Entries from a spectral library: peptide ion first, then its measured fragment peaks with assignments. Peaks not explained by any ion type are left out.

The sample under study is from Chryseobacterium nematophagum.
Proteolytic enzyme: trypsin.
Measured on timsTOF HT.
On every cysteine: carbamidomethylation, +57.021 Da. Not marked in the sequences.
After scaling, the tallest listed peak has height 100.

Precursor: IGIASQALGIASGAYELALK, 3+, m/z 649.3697
864.484 100% = y8
951.519 75% = y9
811.463 68% = b9
736.424 53% = y6
1022.545 52% = y10
807.462 38% = y7
793.450 37% = b9-H2O
641.363 35% = b7
680.373 28% = y14-NH3++
570.327 25% = b6
1004.535 21% = y10-H2O
444.321 19% = y4
573.360 17% = y5
314.169 15% = int(ELA)
623.345 15% = b7-H2O
1192.640 13% = y12
754.442 12% = b8
624.329 9% = b7-NH3
924.560 9% = b10
260.201 8% = y2
Match confidence: confident